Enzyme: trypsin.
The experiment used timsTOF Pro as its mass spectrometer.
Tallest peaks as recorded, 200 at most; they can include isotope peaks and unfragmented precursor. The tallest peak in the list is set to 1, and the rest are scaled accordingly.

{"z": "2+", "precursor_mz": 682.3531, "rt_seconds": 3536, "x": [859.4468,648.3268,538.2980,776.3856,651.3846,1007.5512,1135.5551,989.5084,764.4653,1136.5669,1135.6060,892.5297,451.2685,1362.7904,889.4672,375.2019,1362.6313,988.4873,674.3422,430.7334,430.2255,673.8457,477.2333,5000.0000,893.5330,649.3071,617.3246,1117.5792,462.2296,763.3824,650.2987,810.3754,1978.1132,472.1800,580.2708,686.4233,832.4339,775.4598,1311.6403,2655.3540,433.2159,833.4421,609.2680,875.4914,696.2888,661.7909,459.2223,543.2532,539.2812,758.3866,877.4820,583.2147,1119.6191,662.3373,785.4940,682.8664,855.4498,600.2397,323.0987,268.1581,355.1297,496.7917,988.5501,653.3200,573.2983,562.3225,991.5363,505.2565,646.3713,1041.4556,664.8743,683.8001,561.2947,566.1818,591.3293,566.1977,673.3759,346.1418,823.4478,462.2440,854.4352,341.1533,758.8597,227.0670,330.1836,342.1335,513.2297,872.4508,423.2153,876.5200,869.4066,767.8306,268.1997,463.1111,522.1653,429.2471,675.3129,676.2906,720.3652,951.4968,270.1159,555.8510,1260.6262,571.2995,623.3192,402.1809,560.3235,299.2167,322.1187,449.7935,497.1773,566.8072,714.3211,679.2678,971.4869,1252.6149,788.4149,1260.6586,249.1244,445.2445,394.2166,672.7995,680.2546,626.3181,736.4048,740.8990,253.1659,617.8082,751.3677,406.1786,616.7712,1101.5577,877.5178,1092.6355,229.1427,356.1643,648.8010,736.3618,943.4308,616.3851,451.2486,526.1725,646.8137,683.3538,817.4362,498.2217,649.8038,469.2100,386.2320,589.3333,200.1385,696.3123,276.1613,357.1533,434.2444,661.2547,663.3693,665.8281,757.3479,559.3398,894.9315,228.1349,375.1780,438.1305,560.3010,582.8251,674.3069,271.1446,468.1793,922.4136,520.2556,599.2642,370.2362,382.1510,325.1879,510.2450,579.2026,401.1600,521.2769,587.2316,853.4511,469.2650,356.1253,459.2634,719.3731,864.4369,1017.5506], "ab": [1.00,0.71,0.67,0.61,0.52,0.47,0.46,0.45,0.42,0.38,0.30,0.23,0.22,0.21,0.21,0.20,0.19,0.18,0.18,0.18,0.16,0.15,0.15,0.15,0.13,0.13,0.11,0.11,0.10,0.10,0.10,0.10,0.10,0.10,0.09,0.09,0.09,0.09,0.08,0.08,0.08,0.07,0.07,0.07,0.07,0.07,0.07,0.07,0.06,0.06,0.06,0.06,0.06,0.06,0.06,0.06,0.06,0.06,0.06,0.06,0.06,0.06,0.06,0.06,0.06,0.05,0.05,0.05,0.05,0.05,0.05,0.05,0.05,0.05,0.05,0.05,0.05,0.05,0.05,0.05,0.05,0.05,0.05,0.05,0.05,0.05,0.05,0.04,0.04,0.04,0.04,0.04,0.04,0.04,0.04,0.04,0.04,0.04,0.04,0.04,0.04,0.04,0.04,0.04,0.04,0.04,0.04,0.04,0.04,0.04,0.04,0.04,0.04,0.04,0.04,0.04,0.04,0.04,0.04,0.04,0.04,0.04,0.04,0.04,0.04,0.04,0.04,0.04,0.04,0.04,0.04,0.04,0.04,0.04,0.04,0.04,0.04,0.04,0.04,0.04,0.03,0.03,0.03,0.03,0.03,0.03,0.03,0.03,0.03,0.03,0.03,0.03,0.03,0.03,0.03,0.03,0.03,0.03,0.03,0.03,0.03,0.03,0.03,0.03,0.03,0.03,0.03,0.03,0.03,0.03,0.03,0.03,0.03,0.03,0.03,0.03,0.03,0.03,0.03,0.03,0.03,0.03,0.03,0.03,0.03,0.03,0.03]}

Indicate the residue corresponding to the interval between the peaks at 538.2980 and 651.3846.
The step is 113.0866; leucine or isoleucine (L/I) has residue mass 113.0841 and matches it.

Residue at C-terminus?
Arginine, i.e. R.

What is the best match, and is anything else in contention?
NNQDQLLSYLR
Match probability: 99%

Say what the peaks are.
357.1533 → b3
434.2444 → y3-NH3
451.2685 → y3
472.1800 → b4
521.2769 → y4-NH3
538.2980 → y4
583.2147 → b5-NH3
600.2397 → b5
651.3846 → y5
673.8457 → prec-NH3++
674.3422 → prec-NH3++ M+1
696.2888 → b6-NH3
764.4653 → y6
875.4914 → y7-NH3
892.5297 → y7
893.5330 → y7 M+1
1007.5512 → y8
1135.6060 → y9

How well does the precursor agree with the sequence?
The mass error is +1.8 ppm, as the calculated m/z is 682.3519.

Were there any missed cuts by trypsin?
Zero.

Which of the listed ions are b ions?
b3, b4 and b5.